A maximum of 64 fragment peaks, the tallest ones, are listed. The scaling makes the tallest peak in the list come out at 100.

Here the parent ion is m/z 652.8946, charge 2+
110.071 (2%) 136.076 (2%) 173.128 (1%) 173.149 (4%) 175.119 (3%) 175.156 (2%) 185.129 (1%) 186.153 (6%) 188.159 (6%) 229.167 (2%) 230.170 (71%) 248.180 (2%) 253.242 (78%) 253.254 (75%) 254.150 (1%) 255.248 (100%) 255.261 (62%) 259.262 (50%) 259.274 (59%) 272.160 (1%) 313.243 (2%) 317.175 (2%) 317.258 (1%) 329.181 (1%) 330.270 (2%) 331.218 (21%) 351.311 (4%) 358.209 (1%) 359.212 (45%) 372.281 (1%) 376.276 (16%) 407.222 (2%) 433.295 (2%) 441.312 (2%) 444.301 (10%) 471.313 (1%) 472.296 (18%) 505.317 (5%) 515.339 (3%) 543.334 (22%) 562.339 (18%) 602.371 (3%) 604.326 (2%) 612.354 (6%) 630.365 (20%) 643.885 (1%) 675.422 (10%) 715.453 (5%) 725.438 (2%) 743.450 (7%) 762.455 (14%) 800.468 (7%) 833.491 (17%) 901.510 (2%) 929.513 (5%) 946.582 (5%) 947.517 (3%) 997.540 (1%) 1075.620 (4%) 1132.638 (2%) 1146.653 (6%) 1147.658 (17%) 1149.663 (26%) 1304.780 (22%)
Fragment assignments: 376.28 = y1 +K[+229.1629] | 505.32 = y2 +E | 562.34 = y3 +G | 675.42 = y4 +L | 762.46 = y5 +S | 833.49 = y6 +A | 946.58 = y7 +I | 359.21 = b1 +[+229.1629]-E | 472.30 = b2 +I | 543.33 = b3 +A | 630.37 = b4 +S | 743.45 = b5 +L | 800.47 = b6 +G | 929.51 = b7 +E | 612.35 = b4-H2O | 725.44 = b5-H2O | 331.22 = a1 | 444.30 = a2 | 515.34 = a3 | 602.37 = a4 | 715.45 = a5 | 643.89 = prec-H2O^2+ | 1304.78 = prec | 254.15 = internal IAS-H2O | 272.16 = internal IAS | 329.18 = internal ASLG | 230.17 = intact tag
Best hit: [+229.1629]-EIASLGEK[+229.1629]
Match confidence: very strong, 99%
Mods: a TMT 6/10/11-plex tag on the N-terminus and a TMT 6/10/11-plex tag on K8
Chemical formula: C52[13C]8H103N11[15N]2O18
Calculated mass: 1303.7753 Da
Explained intensity: 40%
Species: Mytilus galloprovincialis
Measured neutral mass: 1303.775 Da

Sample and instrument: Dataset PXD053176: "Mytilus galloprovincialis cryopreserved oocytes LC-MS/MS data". Species: Mytilus galloprovincialis. Sample conditions: material: oocytes; multiplexed conditions: seawater control, DMSO 1.5 M, ethylene glycol 1.5 M, each cryoprotectant with flash freezing or monitored slow freezing; fraction: 3. Enzyme used for proteolysis: trypsin. MS/MS acquired on LTQ Orbitrap Elite.